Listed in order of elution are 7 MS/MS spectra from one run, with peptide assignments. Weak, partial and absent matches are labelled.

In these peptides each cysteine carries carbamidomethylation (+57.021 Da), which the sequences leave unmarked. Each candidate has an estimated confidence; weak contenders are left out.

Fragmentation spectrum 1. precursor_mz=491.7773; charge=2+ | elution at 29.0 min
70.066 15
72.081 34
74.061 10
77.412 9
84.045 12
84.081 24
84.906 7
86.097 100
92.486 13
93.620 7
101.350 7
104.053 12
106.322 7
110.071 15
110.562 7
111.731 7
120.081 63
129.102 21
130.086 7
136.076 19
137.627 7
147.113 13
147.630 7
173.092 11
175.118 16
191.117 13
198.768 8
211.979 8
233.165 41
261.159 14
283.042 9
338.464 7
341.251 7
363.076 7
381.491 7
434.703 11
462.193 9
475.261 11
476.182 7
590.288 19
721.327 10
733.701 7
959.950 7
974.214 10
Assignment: no confident match
Neutral mass: 981.540 Da

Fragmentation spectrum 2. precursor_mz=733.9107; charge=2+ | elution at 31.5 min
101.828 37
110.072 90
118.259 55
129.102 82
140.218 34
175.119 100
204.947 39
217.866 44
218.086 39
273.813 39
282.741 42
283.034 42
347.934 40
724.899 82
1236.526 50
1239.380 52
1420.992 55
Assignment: unknown
Neutral mass: 1465.807 Da

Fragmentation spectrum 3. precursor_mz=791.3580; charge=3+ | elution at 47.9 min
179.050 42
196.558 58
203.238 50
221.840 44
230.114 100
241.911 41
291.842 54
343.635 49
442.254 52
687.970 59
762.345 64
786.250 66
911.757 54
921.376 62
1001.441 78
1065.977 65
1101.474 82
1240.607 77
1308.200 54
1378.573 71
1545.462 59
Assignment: no peptide assigned
Neutral mass: 2371.052 Da

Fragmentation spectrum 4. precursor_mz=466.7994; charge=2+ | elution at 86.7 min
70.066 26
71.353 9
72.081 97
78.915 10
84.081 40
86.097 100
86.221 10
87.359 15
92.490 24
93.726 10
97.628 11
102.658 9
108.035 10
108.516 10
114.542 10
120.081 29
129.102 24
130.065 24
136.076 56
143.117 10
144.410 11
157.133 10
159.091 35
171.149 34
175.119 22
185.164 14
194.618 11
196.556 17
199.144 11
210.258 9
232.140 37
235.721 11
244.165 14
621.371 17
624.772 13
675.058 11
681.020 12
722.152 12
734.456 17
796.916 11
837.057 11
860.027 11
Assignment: VVLAYVLR - low, 40%
Neutral mass: 931.584 Da
Ion assignments: 72.08 = immonium V, 86.10 = immonium L/I, 136.08 = immonium Y, 171.15 = a2, 175.12 = y1, 199.14 = b2, 621.37 = y5, 734.46 = y6

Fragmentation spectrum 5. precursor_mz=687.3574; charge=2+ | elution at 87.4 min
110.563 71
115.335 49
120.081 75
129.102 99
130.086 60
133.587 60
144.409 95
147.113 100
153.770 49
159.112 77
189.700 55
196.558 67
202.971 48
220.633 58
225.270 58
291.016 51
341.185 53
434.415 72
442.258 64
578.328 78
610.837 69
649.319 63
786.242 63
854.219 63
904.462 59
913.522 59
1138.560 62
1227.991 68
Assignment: no confident match
Neutral mass: 1372.700 Da

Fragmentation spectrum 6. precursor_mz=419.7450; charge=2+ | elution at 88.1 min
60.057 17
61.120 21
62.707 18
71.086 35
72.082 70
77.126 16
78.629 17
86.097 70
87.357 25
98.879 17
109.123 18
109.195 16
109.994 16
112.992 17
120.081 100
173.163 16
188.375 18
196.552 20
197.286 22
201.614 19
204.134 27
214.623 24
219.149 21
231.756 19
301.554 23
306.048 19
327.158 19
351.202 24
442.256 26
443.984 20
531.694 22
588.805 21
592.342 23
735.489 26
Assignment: unassigned
Neutral mass: 837.475 Da

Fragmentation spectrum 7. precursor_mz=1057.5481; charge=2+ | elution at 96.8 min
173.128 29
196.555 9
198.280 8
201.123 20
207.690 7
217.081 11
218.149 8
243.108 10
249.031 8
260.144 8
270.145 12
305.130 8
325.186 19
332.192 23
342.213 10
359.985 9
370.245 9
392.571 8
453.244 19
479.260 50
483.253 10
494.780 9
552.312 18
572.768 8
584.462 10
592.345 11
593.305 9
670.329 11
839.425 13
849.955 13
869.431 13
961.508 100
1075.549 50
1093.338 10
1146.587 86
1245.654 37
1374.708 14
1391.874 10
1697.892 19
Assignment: unassigned
Neutral mass: 2113.082 Da

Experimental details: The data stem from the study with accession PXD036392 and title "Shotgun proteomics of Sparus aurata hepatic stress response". Organism: Sparus aurata. Sample conditions: material: liver; trial: overcrowding; time: 54 days. Proteolysis: trypsin. For these measurements the instrument was Q Exactive.